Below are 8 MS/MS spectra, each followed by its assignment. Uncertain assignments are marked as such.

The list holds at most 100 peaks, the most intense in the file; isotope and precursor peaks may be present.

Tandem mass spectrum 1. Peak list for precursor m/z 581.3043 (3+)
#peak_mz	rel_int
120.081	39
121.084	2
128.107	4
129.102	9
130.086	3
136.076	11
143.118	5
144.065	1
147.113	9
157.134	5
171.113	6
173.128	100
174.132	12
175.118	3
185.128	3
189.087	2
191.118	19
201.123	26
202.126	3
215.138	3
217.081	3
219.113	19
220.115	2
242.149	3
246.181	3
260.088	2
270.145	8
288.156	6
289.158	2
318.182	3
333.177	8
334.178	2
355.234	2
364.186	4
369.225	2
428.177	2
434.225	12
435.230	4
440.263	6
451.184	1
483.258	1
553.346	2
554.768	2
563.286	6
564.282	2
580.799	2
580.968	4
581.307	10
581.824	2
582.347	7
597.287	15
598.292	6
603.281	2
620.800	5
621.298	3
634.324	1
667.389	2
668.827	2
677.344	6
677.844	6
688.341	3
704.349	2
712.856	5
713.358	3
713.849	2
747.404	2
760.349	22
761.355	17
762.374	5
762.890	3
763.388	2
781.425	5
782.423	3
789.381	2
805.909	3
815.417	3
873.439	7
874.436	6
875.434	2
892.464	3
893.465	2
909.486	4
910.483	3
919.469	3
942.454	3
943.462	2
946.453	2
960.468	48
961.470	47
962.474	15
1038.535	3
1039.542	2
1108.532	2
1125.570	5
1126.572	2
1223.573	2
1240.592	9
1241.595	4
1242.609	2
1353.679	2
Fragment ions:
m/z 147.11: y1
m/z 246.18: y2
m/z 440.26: y3
m/z 553.35: y4
m/z 667.39: y5
m/z 781.43: y6
m/z 909.49: y7
m/z 1038.54: y8
m/z 1125.57: y9
m/z 563.29: y9++
m/z 1240.59: y10
m/z 620.80: y10++
m/z 1353.68: y11
m/z 677.34: y11++
m/z 712.86: y12++
m/z 219.11: b2
m/z 318.18: b3
m/z 129.10: y1-H2O
m/z 130.09: y1-NH3
m/z 892.46: y7-NH3
m/z 1108.53: y9-NH3
m/z 554.77: y9-NH3++
m/z 1223.57: y10-NH3
m/z 668.83: y11-NH3++
m/z 789.38: b14-H2O++
m/z 191.12: a2
m/z 242.15: internal AVA
m/z 355.23: internal AVAL
m/z 120.08: Imm-F
m/z 121.08: Imm-F 13C
m/z 220.12: b2 13C
m/z 621.30: y10++ 13C
m/z 677.84: y11++ 13C
m/z 713.36: y12++ 13C
m/z 782.42: y6 13C
m/z 893.47: y7-NH3 13C
m/z 910.48: y7 13C
m/z 1039.54: y8 13C
m/z 1126.57: y9 13C
m/z 1241.60: y10 13C
m/z 1242.61: y10 13C2
Ranked matches: {"FAVALDSEQNNIH(+57.02)VK": "good, 90%"}
Monoisotopic mass: 1740.8795 Da | Cleavages seen: 13 of 14 | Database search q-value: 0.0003 | Organism: Homo sapiens

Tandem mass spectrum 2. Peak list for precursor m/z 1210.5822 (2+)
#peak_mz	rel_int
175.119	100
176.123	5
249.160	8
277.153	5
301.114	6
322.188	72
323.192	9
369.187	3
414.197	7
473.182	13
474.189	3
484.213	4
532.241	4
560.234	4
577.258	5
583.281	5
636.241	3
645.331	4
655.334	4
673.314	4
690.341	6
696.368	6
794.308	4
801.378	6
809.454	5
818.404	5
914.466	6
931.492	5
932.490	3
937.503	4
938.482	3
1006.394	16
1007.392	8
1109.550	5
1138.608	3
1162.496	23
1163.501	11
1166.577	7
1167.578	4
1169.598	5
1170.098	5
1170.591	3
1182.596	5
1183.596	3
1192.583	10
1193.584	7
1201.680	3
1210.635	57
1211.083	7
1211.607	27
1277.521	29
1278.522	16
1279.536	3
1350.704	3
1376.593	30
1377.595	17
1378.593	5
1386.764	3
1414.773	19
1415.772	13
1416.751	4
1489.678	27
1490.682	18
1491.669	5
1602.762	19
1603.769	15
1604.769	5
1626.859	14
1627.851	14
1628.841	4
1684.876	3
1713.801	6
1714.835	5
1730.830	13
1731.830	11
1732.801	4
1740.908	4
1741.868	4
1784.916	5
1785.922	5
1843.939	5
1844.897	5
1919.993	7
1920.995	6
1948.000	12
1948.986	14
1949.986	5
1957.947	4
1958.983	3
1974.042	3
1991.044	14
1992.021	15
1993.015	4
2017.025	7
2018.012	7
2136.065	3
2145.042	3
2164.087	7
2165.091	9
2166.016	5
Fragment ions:
m/z 175.12: y1
m/z 322.19: y2
m/z 473.18: y3
m/z 636.24: y4
m/z 794.31: y6
m/z 1006.39: y8
m/z 1162.50: y9
m/z 1277.52: y10
m/z 1376.59: y11
m/z 1489.68: y12
m/z 1602.76: y13
m/z 1730.83: y14
m/z 1957.95: y16
m/z 277.15: b2
m/z 577.26: b5
m/z 690.34: b6
m/z 818.40: b7
m/z 931.49: b8
m/z 1414.77: b12
m/z 1626.86: b14
m/z 1784.92: b16
m/z 1948.00: b17
m/z 1713.80: y14-NH3
m/z 560.23: b5-NH3
m/z 673.31: b6-NH3
m/z 801.38: b7-NH3
m/z 914.47: b8-NH3
m/z 249.16: a2
m/z 1919.99: a17
m/z 301.11: internal GEN
m/z 369.19: internal DRP
m/z 414.20: internal IGEN
m/z 484.21: internal DRPD
m/z 176.12: y1 13C
m/z 323.19: y2 13C
m/z 474.19: y3 13C
m/z 932.49: b8 13C
m/z 1007.39: y8 13C
m/z 1163.50: y9 13C
m/z 1278.52: y10 13C
m/z 1279.54: y10 13C2
m/z 1377.60: y11 13C
m/z 1378.59: y11 13C2
m/z 1415.77: b12 13C
m/z 1490.68: y12 13C
m/z 1603.77: y13 13C
m/z 1604.77: y13 13C2
m/z 1627.85: b14 13C
m/z 1628.84: b14 13C2
m/z 1731.83: y14 13C
m/z 1785.92: b16 13C
m/z 1921.00: a17 13C
Ranked matches: {"YIGENLQLLVDRPDGTYC(+47.98)FR": "good, 90%"}
Monoisotopic mass: 2419.1478 Da | Cleavages seen: 15 of 19 | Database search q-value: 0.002 | Organism: Homo sapiens

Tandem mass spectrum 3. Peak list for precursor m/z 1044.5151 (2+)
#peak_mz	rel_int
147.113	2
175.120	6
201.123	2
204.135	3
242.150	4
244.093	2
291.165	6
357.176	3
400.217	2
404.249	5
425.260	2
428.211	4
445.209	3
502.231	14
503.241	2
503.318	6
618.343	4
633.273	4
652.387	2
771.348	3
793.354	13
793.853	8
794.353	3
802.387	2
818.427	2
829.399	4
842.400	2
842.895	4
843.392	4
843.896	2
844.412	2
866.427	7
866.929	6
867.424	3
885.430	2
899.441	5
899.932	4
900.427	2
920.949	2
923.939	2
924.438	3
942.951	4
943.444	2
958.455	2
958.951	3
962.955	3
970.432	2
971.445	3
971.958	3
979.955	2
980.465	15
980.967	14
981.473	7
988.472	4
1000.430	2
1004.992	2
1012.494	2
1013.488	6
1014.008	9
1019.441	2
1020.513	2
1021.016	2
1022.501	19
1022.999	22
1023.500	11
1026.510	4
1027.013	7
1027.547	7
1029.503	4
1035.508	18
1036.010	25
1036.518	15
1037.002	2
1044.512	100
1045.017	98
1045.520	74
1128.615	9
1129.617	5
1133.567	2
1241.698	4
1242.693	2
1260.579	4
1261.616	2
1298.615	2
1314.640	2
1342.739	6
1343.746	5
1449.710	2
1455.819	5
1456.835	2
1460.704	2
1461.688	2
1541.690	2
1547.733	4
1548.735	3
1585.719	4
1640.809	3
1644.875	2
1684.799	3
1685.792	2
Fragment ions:
m/z 147.11: y1
m/z 204.14: y2
m/z 291.17: y3
m/z 404.25: y4
m/z 503.32: y5
m/z 618.34: y6
m/z 1019.44: y9
m/z 1260.58: y11
m/z 1460.70: y13
m/z 1547.73: y14
m/z 866.43: y16++
m/z 923.94: y17++
m/z 242.15: b2
m/z 357.18: b3
m/z 428.21: b4
m/z 1585.72: b14
m/z 1684.80: b15
m/z 400.22: a4
m/z 1035.51: p-H2O++
m/z 1044.51: p++
m/z 866.93: y16++ 13C
m/z 867.42: y16++ 13C2
m/z 924.44: y17++ 13C
m/z 1036.01: p-H2O++ 13C
m/z 1036.52: p-H2O++ 13C2
m/z 1045.02: p++ 13C
m/z 1045.52: p++ 13C2
m/z 1548.74: y14 13C
m/z 1685.79: b15 13C
Ranked matches: {"IQDALSTVLQYAEDVLSGK plus a calcium ion in place of two protons (+37.947 Da), site not determined": "good, 90%"}
Organism: Homo sapiens

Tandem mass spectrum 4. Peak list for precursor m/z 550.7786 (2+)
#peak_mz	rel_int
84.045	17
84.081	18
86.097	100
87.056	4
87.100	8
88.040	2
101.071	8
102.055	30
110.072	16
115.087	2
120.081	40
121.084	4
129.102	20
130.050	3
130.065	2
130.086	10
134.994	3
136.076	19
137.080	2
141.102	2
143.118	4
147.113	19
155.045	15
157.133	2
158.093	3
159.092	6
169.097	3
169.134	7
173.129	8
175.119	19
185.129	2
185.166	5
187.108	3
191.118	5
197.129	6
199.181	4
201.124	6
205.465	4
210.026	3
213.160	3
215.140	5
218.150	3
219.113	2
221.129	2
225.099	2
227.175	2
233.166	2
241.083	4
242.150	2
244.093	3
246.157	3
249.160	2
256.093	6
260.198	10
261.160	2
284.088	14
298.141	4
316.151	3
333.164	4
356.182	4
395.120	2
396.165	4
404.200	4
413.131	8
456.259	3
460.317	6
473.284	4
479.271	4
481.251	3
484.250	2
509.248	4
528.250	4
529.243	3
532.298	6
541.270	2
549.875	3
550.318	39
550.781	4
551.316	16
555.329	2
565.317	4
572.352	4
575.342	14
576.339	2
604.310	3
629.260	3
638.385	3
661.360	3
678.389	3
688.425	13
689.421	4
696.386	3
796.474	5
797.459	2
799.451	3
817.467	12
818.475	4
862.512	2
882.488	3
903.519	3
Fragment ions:
m/z 147.11: y1
m/z 260.20: y2
m/z 460.32: y4
m/z 575.34: y5
m/z 688.43: y6
m/z 817.47: y7
m/z 155.05: b2
m/z 284.09: b3
m/z 413.13: b4
m/z 129.10: y1-H2O
m/z 130.09: y1-NH3
m/z 799.45: y7-H2O
m/z 395.12: b4-H2O
m/z 256.09: a3
m/z 550.78: p++
m/z 298.14: internal LDS-H2O
m/z 316.15: internal LDS
m/z 84.05: Imm-E-H2O
m/z 84.08: Imm-K-NH3
m/z 86.10: Imm-L/I
m/z 88.04: Imm-D
m/z 102.06: Imm-E
m/z 87.10: Imm-L/I 13C
m/z 818.48: y7 13C
Ranked matches: {"GD(-18.01)EELDSLIK": "good, 85%"}
Monoisotopic mass: 1099.5397 Da | Cleavages seen: 7 of 9 | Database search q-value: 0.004

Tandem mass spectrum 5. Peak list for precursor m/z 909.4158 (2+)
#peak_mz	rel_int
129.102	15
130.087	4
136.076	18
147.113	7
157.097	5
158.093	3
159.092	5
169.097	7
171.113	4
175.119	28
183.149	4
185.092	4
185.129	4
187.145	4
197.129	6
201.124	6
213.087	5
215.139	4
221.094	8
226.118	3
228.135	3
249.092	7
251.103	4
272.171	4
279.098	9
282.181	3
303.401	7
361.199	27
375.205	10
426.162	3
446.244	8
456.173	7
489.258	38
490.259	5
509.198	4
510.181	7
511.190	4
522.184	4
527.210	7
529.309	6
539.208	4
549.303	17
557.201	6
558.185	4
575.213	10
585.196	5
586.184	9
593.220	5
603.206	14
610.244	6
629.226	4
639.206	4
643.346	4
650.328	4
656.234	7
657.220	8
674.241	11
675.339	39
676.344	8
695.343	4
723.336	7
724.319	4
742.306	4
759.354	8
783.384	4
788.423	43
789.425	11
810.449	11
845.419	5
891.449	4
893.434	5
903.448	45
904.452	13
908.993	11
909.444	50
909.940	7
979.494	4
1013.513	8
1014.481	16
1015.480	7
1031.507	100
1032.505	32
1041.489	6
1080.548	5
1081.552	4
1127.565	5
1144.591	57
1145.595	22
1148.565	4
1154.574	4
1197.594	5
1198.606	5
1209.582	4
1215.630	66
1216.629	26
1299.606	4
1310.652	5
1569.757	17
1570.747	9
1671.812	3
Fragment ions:
m/z 175.12: y1
m/z 361.20: y2
m/z 489.26: y3
m/z 675.34: y4
m/z 788.42: y5
m/z 903.45: y6
m/z 1031.51: y7
m/z 1144.59: y8
m/z 1215.63: y9
m/z 1569.76: y12
m/z 249.09: b2
m/z 603.21: b5
m/z 674.24: b6
m/z 158.09: y1-NH3
m/z 1014.48: y7-NH3
m/z 1127.57: y8-NH3
m/z 185.09: b2-CH4SO
m/z 539.21: b5-CH4SO
m/z 585.20: b5-H2O
m/z 586.18: b5-NH3
m/z 610.24: b6-CH4SO
m/z 656.23: b6-H2O
m/z 657.22: b6-NH3
m/z 723.34: b7-CH4SO
m/z 221.09: a2
m/z 575.21: a5
m/z 185.13: internal AI
m/z 426.16: internal D(-18.01)QEA
m/z 456.17: internal TD(-18.01)QE
m/z 159.09: Imm-W
m/z 490.26: y3 13C
m/z 676.34: y4 13C
m/z 789.43: y5 13C
m/z 904.45: y6 13C
m/z 1015.48: y7-NH3 13C
m/z 1032.51: y7 13C
m/z 1145.60: y8 13C
m/z 1216.63: y9 13C
m/z 1570.75: y12 13C
Ranked matches: {"M(+15.99)TD(-18.01)QEAIQDLWQWR": "fair, 65%", "M(+15.99)TDQE(-18.01)AIQDLWQWR": "speculative, 25%"}
The fragments leave the site open.
Organism: Homo sapiens

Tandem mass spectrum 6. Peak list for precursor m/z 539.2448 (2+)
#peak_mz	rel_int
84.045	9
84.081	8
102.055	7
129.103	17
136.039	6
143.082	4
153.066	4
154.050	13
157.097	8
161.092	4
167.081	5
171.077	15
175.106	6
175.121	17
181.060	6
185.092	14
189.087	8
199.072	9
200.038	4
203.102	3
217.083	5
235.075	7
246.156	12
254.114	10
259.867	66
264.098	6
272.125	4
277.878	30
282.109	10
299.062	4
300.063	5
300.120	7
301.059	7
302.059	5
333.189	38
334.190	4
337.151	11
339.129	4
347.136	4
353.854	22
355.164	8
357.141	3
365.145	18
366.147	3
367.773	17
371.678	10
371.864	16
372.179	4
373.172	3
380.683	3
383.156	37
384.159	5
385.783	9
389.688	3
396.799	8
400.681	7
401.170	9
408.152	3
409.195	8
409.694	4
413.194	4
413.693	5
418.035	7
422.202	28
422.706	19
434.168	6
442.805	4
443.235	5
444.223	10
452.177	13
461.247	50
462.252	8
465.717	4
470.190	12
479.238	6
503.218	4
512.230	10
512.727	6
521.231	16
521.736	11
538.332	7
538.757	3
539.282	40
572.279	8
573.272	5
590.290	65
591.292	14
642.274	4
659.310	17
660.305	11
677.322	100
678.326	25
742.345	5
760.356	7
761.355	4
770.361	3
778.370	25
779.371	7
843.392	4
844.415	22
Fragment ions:
m/z 175.12: y1
m/z 246.16: y2
m/z 333.19: y3
m/z 461.25: y4
m/z 590.29: y5
m/z 677.32: y6
m/z 778.37: y7
m/z 389.69: y7++
m/z 217.08: b2
m/z 300.12: b3
m/z 401.17: b4
m/z 443.24: y4-H2O
m/z 444.22: y4-NH3
m/z 572.28: y5-H2O
m/z 659.31: y6-H2O
m/z 760.36: y7-H2O
m/z 380.68: y7-H2O++
m/z 843.39: y8-H2O
m/z 422.20: y8-H2O++
m/z 465.72: y9-H2O++
m/z 199.07: b2-H2O
m/z 282.11: b3-H2O
m/z 383.16: b4-H2O
m/z 470.19: b5-H2O
m/z 102.06: a1
m/z 189.09: a2
m/z 272.13: a3
m/z 373.17: a4
m/z 143.08: internal ST(-18.01)-CO
m/z 153.07: internal ST(-18.01)-H2O
m/z 157.10: internal T(-18.01)T-CO
m/z 167.08: internal T(-18.01)T-H2O
m/z 171.08: internal ST(-18.01)
m/z 185.09: internal T(-18.01)T
m/z 84.05: Imm-E-H2O
m/z 334.19: y3 13C
m/z 384.16: b4-H2O 13C
m/z 422.71: y8-H2O++ 13C
m/z 462.25: y4 13C
m/z 591.29: y5 13C
m/z 678.33: y6 13C
m/z 761.36: y7-H2O 13C
m/z 779.37: y7 13C
Ranked matches: {"EST(-18.01)TSEQSAR": "fair, 80%"}

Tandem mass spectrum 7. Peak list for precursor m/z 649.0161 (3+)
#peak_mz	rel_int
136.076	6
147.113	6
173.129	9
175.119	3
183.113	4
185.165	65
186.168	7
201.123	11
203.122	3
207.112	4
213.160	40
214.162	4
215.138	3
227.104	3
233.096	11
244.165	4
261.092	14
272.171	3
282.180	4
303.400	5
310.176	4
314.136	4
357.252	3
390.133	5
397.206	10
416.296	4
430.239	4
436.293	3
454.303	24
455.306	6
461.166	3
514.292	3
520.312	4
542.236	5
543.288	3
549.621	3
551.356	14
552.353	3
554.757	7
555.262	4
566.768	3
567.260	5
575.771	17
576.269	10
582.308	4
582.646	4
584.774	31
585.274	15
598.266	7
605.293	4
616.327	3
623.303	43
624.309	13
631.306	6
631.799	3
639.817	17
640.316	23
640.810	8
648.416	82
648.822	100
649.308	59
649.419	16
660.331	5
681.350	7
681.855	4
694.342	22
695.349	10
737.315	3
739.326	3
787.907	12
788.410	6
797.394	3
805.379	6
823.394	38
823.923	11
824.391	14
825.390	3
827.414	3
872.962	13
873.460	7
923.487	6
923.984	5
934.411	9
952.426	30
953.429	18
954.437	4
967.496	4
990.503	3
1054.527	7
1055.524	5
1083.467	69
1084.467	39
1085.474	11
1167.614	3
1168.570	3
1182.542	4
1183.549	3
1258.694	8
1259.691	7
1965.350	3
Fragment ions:
m/z 175.12: y1
m/z 272.17: y2
m/z 430.24: y4
m/z 660.33: y6
m/z 797.39: y7
m/z 967.50: y9
m/z 1054.53: y10
m/z 1167.61: y11
m/z 681.35: y12++
m/z 787.91: y15++
m/z 872.96: y17++
m/z 582.31: y17+++
m/z 923.49: y18++
m/z 201.12: b2
m/z 207.11: y4-NH3++
m/z 183.11: b2-H2O
m/z 282.18: b3-H2O
m/z 173.13: a2
m/z 582.65: y17+++ 13C
m/z 681.86: y12++ 13C
m/z 788.41: y15++ 13C
m/z 873.46: y17++ 13C
m/z 923.98: y18++ 13C
m/z 1055.52: y10 13C
Ranked matches: {"VTVAGGVH(+57.02)ISGLHTESAPR": "tentative, 40%"}

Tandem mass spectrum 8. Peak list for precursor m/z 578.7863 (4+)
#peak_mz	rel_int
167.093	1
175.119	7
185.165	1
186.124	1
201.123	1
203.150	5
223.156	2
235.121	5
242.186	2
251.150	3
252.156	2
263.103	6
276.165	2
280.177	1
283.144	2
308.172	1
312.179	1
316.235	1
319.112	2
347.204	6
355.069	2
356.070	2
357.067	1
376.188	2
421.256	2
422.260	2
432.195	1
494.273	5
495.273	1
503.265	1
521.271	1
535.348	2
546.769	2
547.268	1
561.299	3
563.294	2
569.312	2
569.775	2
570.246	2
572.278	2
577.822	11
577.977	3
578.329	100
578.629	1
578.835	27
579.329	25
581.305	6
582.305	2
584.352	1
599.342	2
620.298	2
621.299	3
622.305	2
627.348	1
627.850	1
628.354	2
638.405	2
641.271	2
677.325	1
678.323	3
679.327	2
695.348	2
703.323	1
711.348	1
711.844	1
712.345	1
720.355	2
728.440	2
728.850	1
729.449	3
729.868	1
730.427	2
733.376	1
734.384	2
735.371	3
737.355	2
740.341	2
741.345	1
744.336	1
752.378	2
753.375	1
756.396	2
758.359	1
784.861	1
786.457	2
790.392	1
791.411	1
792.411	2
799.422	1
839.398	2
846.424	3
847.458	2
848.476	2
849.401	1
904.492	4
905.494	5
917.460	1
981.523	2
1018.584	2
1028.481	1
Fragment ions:
m/z 175.12: y1
m/z 276.17: y2
m/z 347.20: y3
m/z 494.27: y4
m/z 581.31: y5
m/z 695.35: y6
m/z 752.38: y7
m/z 737.36: y13++
m/z 235.12: b2
m/z 641.27: b6
m/z 740.34: b7
m/z 839.40: b8
m/z 563.29: y5-H2O
m/z 677.33: y6-H2O
m/z 678.32: y6-NH3
m/z 849.40: y8-NH3
m/z 728.85: y13-NH3++
m/z 712.35: a7
m/z 495.27: y4 13C
m/z 582.31: y5 13C
m/z 679.33: y6-NH3 13C
m/z 741.35: b7 13C
m/z 753.38: y7 13C
Ranked matches: {"HPGSFDVVH(+57.02)VKDANGNSFATR": "tentative, 45%", "HPGSFDVVHVK(+57.02)DANGNSFATR": "speculative, 15%", "HPGSFDVVHVKD(+57.02)ANGNSFATR": "speculative, 15%"}
The fragments leave the site open.

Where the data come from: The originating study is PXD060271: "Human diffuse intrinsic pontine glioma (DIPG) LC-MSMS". Taxonomy: Homo sapiens. Proteins were cut into peptides with trypsin. Data were collected with HCD fragmentation on Q Exactive HF.